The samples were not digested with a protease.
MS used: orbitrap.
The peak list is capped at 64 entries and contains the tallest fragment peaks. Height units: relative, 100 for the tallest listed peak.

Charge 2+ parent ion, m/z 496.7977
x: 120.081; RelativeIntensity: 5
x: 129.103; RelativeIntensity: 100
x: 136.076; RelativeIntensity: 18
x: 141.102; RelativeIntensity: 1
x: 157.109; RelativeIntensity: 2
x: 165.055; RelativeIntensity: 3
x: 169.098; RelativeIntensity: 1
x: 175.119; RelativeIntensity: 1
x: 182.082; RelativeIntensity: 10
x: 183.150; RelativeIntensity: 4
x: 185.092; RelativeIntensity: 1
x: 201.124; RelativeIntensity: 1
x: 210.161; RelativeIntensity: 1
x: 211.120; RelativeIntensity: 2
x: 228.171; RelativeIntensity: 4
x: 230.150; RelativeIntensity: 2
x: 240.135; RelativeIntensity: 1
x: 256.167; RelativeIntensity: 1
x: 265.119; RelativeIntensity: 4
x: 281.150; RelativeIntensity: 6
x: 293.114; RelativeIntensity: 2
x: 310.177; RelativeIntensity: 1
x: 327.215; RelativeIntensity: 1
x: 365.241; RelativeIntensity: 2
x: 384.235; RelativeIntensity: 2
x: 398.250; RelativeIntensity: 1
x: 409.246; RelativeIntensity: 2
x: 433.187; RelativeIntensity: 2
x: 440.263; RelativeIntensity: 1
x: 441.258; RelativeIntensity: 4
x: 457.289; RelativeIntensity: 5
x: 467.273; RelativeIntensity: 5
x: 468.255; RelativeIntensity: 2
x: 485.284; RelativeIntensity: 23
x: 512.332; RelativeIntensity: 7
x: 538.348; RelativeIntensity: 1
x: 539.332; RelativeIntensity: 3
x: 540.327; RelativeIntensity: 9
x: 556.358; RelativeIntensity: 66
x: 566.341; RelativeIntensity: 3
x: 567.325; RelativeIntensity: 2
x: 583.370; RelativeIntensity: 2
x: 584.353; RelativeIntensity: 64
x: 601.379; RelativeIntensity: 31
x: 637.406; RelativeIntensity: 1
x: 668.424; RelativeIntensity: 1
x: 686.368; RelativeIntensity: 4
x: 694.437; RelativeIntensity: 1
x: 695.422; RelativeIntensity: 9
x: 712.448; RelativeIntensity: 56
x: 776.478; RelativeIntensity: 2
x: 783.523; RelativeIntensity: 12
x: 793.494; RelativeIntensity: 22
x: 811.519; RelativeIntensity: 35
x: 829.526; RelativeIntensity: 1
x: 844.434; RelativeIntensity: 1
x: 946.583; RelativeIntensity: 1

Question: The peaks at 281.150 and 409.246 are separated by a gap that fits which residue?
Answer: A residue mass of 128.095, that of lysine (K), matches the observed gap of 128.096.

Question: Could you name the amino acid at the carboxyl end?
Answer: Y, that is, tyrosine.

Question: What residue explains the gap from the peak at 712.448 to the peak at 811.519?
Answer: The difference is 99.071, which corresponds to valine (V), residue mass 99.068.

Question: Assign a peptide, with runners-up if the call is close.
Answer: {"RAVGTVKVY": "99%"}

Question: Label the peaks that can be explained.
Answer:
136.076 imm. Y
182.082 y(1)
201.124 internal-TV
211.120 b(2)-NH3
228.171 internal-VK
281.150 y(2)
327.215 b(3)
384.235 b(4)
409.246 y(3)
457.289 a(5)
467.273 b(5)-H2O
468.255 b(5)-NH3
485.284 b(5)
556.358 a(6)
566.341 b(6)-H2O
567.325 b(6)-NH3
584.353 b(6)
694.437 b(7)-H2O
695.422 b(7)-NH3
712.448 b(7)
783.523 a(8)
811.519 b(8)

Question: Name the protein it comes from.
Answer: Serine/threonine-protein kinase A-Raf (ARAF, P10398), residues 16 to 24.

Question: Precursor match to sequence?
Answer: We calculate m/z 496.7980, so the error is -0.6 ppm.

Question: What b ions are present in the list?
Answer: b3, b4, b5, b6, b7 and b8.